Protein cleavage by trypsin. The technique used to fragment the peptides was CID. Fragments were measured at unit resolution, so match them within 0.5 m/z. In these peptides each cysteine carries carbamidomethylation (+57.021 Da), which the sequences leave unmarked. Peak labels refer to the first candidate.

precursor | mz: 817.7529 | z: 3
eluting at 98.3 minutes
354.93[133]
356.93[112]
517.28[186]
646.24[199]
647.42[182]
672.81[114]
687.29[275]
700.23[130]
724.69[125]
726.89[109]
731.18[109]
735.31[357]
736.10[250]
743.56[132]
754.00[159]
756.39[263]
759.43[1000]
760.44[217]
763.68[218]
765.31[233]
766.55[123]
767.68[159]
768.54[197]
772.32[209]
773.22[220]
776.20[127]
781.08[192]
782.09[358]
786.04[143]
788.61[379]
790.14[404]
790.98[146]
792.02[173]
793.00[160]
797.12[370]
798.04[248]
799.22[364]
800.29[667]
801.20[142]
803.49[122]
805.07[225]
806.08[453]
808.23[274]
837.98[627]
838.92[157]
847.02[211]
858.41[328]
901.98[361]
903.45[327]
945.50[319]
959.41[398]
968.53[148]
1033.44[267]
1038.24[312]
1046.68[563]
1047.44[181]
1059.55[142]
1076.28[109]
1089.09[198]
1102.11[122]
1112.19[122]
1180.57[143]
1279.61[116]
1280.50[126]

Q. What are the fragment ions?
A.
- y4, 517.28
- y5, 646.24
- b13++, 754.00
- y6, 759.43
- y6 M+1, 760.44
- b14-H2O++, 788.61
- b14++, 797.12
- b15-H2O++, 837.98
- b15++, 847.02
- y7, 858.41
- b16++, 903.45
- y8, 945.50
- b9, 1033.44
- y18++, 1046.68
- y9, 1059.55
- b19++, 1089.09
- b10, 1180.57
- b11, 1279.61

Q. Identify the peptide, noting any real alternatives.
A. FLVPASECEFVLNSVIEELQK, 0.99

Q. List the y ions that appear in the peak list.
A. y4, y5, y6, y7, y8, y9 and y18.

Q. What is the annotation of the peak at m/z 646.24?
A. Identity of m/z 646.24: y5 - the last 5 residues (EELQK), charge 1+.